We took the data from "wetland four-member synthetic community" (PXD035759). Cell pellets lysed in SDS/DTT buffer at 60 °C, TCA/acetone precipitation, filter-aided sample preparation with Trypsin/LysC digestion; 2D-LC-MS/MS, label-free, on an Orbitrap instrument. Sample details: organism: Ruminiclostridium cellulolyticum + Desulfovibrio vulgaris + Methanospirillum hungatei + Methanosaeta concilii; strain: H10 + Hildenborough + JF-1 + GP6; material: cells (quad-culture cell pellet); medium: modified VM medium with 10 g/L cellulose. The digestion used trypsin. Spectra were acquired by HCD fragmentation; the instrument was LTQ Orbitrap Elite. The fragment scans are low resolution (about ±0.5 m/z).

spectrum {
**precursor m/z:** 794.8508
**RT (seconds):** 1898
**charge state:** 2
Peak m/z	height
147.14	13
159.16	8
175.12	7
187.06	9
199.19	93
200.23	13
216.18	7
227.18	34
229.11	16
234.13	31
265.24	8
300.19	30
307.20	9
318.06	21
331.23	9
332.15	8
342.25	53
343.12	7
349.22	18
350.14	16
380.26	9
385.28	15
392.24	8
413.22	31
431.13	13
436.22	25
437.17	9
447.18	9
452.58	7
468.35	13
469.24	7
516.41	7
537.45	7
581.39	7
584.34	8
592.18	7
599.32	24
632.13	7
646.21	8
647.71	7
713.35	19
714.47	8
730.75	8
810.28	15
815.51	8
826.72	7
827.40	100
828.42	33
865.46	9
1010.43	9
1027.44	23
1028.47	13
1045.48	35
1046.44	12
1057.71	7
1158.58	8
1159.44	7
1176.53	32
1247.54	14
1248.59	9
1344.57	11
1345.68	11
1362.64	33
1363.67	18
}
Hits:
1. LLDAMW[Dioxidation]NNYSDSK - 0.90
Theoretical neutral mass: 1587.6875 Da
Mass error: -0.3 ppm
Backbone bonds with an ion: 11 of 12
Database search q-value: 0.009
Taxon: Ruminiclostridium cellulolyticum
Measured neutral mass: 1587.687 Da
Ion assignments: 147.14 is y1; 234.13 is y2; 349.22 is y3; 436.22 is y4; 599.32 is y5; 713.35 is y6; 827.40 is y7; 1045.48 is y8; 1176.53 is y9; 1247.54 is y10; 1362.64 is y11; 227.18 is b2; 342.25 is b3; 413.22 is b4; 216.18 is y2-H2O; 331.23 is y3-H2O; 581.39 is y5-H2O; 810.28 is y7-NH3; 1027.44 is y8-H2O; 1158.58 is y9-H2O; 1344.57 is y11-H2O; 199.19 is a2; 385.28 is a4; 516.41 is a5; 437.17 is y4 iso1; 714.47 is y6 iso1; 828.42 is y7 iso1; 1046.44 is y8 iso1; 1248.59 is y10 iso1; 1363.67 is y11 iso1